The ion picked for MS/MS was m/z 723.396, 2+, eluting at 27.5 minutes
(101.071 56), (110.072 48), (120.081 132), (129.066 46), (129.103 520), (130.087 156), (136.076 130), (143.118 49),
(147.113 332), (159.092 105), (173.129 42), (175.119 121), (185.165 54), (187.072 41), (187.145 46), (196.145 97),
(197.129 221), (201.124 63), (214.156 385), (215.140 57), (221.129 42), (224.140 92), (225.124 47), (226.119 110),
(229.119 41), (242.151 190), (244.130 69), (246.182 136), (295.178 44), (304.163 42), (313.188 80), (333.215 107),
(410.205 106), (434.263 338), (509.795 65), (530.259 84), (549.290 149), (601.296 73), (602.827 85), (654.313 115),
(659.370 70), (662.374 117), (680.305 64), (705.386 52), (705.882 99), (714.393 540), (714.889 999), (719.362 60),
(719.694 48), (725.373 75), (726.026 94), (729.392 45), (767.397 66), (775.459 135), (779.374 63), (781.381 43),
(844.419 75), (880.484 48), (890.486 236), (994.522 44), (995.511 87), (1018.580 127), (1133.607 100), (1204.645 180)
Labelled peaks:
147.113 y1 +K
246.182 y2 +V
333.215 y3 +S
434.263 y4 +T
549.290 y5 +D
662.374 y6 +I
775.459 y7 +L
890.486 y8 +D
1018.580 y9 +K
509.795 y9++
1133.607 y10 +D
1204.645 y11 +A
602.827 y11++
659.370 y12++ +L
242.151 b2 +QL
313.188 b3 +A
129.103 y1-H2O
130.087 y1-NH3
224.140 b2-H2O
225.124 b2-NH3
295.178 b3-H2O
410.205 b4-H2O
654.313 b6-NH3
767.397 b7-NH3
880.484 b8-NH3
994.522 b9-H2O
995.511 b9-NH3
101.071 a1
214.156 a2
714.393 prec-H2O++
714.889 prec-NH3++
187.072 AD internal
201.124 DL-CO internal
229.119 DL internal
244.130 DK internal
Best hit: QLADKDLIDTSVK
Chance of being right: 99%
PTMs: none | Formula: C62H108N16O23 | Calculated monoisotopic mass: 1444.7773 Da | Matched intensity: 73% | Backbone bonds with an ion: 12 of 12 | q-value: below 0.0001 | Order not shown by the fragments: none

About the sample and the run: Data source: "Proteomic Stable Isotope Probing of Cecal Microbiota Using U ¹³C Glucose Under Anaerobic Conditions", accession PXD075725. Sample conditions: organism: mouse cecal microbiota; treatment: 100% U-13C glucose labelling; medium: deoxygenated M9 medium with 0.3 g/L sodium thioglycolate; setting: anaerobic incubation. Proteolysis was carried out with trypsin. Data were collected with HCD fragmentation on Orbitrap Fusion Lumos.